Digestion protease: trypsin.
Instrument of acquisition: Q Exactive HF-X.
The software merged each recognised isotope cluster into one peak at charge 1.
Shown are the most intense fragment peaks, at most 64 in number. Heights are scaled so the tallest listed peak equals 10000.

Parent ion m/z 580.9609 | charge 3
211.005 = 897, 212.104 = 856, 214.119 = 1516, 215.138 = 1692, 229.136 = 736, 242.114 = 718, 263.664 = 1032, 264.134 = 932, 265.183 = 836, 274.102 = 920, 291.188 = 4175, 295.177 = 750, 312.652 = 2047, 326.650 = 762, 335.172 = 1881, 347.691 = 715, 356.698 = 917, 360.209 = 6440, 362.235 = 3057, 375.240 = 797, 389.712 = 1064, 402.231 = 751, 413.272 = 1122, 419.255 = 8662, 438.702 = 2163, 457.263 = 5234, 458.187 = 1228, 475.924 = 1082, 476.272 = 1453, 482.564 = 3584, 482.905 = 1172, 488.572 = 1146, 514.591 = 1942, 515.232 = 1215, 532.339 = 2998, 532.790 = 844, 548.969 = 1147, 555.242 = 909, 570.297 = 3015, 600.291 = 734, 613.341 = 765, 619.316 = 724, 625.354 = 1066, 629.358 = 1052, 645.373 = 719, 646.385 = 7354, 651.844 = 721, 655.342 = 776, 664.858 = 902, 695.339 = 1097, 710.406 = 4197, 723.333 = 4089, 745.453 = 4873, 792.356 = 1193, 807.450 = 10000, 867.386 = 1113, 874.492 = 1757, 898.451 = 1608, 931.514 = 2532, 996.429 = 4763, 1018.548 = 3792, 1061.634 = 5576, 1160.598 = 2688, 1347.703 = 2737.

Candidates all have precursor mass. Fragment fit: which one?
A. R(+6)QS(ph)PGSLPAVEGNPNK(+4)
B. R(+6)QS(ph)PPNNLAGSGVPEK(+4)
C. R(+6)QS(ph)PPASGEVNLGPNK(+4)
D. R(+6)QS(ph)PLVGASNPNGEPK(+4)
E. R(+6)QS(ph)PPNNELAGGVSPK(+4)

Option C: R(+6)QS(ph)PPASGEVNLGPNK(+4).

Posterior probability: 0.99
Peak assignments: 265.183 -> y2 | 362.235 -> y3 | 419.255 -> y4 | 532.339 -> y5 | 646.385 -> y6 | 745.453 -> y7 | 874.492 -> y8 | 931.514 -> y9 | 1018.548 -> y10 | 291.188 -> b2 | 458.187 -> b3 | 555.242 -> b4 | 326.650 -> b5++ | 723.333 -> b6 | 867.386 -> b8 | 996.429 -> b9 | 402.231 -> y4-NH3 | 629.358 -> y6-NH3 | 360.209 -> b3-H3PO4 | 457.263 -> b4-H3PO4 | 229.136 -> b4-H3PO4++ | 625.354 -> b6-H3PO4 | 792.356 -> b7-H2O | 356.698 -> b7-H3PO4++ | 898.451 -> b9-H3PO4 | 695.339 -> a6 | 212.104 -> internal-PN | 214.119 -> internal-VN | 274.102 -> internal-SGE